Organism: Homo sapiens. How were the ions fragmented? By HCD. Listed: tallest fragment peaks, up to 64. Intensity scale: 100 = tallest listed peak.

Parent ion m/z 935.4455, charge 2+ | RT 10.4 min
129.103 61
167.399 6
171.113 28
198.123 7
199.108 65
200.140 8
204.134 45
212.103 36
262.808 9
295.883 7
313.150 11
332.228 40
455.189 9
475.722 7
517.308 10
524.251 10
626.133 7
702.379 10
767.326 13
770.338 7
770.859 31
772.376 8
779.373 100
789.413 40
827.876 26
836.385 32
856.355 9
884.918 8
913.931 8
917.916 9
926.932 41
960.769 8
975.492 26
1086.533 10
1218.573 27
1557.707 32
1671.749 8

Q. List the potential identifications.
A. TPNPNQDQWSGQNAKGK
Chance of being right: 0.99

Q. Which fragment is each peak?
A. y1-H2O (129.103), a2 (171.113), b2 (199.108), int(AK) (200.140), y2 (204.134), int(PN) (212.103), b3 (313.150), y3 (332.228), int(PNQD) (455.189), y5 (517.308), b5 (524.251), y7 (702.379), b7 (767.326), y14-NH3++ (770.859), y14++ (779.373), y8 (789.413), y15-NH3++ (827.876), y15++ (836.385), y16++ (884.918), p-NH3++ (926.932), y9 (975.492), y10-NH3 (1086.533), y11 (1218.573)

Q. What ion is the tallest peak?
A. m/z 779.373, ion y14++, the last 14 residues (PNQDQWSGQNAKGK), charge 2+.